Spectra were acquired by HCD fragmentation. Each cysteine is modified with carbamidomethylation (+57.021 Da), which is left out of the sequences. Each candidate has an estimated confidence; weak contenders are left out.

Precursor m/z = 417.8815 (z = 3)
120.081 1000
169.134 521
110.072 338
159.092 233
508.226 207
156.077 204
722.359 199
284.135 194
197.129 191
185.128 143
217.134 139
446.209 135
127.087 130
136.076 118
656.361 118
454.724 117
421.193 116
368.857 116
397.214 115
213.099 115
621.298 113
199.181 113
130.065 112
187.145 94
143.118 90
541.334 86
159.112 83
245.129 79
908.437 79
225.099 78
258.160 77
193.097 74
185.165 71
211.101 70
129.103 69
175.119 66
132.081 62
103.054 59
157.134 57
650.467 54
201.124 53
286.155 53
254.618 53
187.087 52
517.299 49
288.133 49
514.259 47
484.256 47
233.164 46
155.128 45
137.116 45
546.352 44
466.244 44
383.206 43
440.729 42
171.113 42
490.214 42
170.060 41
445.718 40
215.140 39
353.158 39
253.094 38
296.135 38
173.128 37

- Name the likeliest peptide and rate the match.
  FPVWTISHAGH, probability 0.99

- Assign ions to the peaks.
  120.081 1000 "F immonium"
169.134 521 "int PV-CO"
110.072 338 "H immonium"
159.092 233 "W immonium"
508.226 207 "y5"
156.077 204 "y1"
722.359 199 "y7"
284.135 194 "y3"
197.129 191 "int PV"
185.128 143 "unknown"
217.134 139 "a2"
446.209 135 "unknown"
127.087 130 "unknown"
136.076 118 "unknown"
656.361 118 "unknown"
454.724 117 "y8 2+"
421.193 116 "y4"
368.857 116 "y10 3+"
397.214 115 "unknown"
213.099 115 "y2"
621.298 113 "unknown"
199.181 113 "unknown"
130.065 112 "unknown"
187.145 94 "int TI-CO"
143.118 90 "unknown"
541.334 86 "unknown"
159.112 83 "unknown"
245.129 79 "b2"
908.437 79 "y8"
225.099 78 "int SH"
258.160 77 "int VW-CO"
193.097 74 "unknown"
185.165 71 "unknown"
211.101 70 "y4 2+"
129.103 69 "unknown"
175.119 66 "unknown"
132.081 62 "unknown"
103.054 59 "unknown"
157.134 57 "unknown"
650.467 54 "unknown"
201.124 53 "int IS"
286.155 53 "int VW"
254.618 53 "y5 2+"
187.087 52 "unknown"
517.299 49 "unknown"
288.133 49 "int WT"
514.259 47 "unknown"
484.256 47 "int PVWT"
233.164 46 "unknown"
155.128 45 "unknown"
137.116 45 "unknown"
546.352 44 "unknown"
466.244 44 "unknown"
383.206 43 "int PVW"
440.729 42 "unknown"
171.113 42 "unknown"
490.214 42 "y5-H2O"
170.060 41 "unknown"
445.718 40 "y8-H2O 2+"
215.140 39 "int TI"
353.158 39 "int SHAG"
253.094 38 "unknown"
296.135 38 "int SHA"
173.128 37 "int IS-CO"